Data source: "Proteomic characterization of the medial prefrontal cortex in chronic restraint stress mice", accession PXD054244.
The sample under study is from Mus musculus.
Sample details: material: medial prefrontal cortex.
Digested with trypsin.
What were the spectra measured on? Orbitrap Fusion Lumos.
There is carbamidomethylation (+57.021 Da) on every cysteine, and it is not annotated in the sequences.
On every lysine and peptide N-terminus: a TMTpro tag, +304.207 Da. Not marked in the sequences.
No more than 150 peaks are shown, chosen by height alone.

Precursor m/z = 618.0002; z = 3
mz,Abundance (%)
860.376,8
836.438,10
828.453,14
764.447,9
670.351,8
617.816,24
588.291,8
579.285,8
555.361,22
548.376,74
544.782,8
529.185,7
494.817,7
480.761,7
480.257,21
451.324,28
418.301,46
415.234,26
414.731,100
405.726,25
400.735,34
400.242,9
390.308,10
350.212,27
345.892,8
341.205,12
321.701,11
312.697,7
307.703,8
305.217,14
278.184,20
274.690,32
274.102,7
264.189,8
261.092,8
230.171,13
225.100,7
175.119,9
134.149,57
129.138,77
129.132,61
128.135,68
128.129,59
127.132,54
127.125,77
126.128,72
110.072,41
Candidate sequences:
  LHSGEMESEPK 0.99
PTMs: only the fixed ones; Formula: C67[13C]14H132N16[15N]4O26S; Theoretical neutral mass: 1850.9693 Da; Precursor error: +5.1 ppm; Explained intensity: 87%; Bonds covered: 10 of 10; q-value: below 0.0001; Protein's organism: Mus musculus; Neutral mass: 1850.979 Da
Annotated peaks:
110.072: immonium H
126.128: tag reporter
127.125: tag reporter
127.132: tag reporter
128.129: tag reporter
128.135: tag reporter
129.132: tag reporter
129.138: tag reporter
134.149: tag reporter
225.100: int(HS)
261.092: int(EM)
274.690: y2 2+
278.184: b2 2+
305.217: whole tag
312.697: b3-H2O 2+
321.701: b3 2+
341.205: b4-H2O 2+
350.212: b4 2+
390.308: a1
405.726: b5-H2O 2+
414.731: b5 2+
415.234: b5 2+ 13C
418.301: b1
451.324: y1
480.257: b6 2+
480.761: b6 2+ 13C
544.782: b7 2+
548.376: y2
555.361: b2
579.285: b8-H2O 2+
588.291: b8 2+
764.447: y4
828.453: b5